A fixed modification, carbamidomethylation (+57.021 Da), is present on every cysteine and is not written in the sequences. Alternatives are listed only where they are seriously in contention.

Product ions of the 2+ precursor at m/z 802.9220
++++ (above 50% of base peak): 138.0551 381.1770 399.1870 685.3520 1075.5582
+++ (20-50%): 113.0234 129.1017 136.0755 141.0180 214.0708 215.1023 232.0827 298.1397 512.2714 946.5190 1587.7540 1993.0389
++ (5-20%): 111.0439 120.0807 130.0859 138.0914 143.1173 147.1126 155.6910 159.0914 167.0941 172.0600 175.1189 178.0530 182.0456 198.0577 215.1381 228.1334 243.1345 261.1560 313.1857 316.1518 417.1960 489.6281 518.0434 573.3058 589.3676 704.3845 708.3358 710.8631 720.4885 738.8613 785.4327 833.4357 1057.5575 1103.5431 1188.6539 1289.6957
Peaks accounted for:
ion	m/z
y1	147.1126
y2	261.1560
y5	589.3676
y6	704.3845
y7	833.4357
y8	946.5190
y9	1075.5582
y10	1188.6539
y11	1289.6957
b2	215.1023
b3	316.1518
b4	417.1960
y1-18	129.1017
y1-17	130.0859
y9-18	1057.5575
b3-18	298.1397
b4-18	399.1870
b5-18	512.2714
int TI	215.1381
int IN	228.1334
int IE	243.1345
Best match: (+27.99)-SVTTIEIEDSKINK
Estimated confidence: likely, 70%
Other contenders: S(+27.99)VTTIEIEDSKINK, unlikely, 20%
These differ only in where the modification sits.
Protein match: Flagellin biosynthesis protein FlgD (Fjoh_4068, A5FCJ7)
Species: Flavobacterium johnsoniae

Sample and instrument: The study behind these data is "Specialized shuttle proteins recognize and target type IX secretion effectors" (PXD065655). Sampled organism(s): Flavobacterium johnsoniae. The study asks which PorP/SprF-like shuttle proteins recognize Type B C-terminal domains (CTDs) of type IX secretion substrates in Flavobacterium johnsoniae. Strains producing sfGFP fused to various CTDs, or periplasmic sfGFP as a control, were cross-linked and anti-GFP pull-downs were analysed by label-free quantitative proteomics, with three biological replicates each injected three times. The sample: strain: CJ1827 (streptomycin-resistant derivative of ATCC 17061); material: cell lysate; medium: Casitone Yeast Extract (CYE); extract: anti-GFP co-immunoprecipitation after DSSO cross-linking. Protease for the digest: trypsin. Instrument = Q Exactive Plus. Note that fragments of known charge are reported as if singly charged.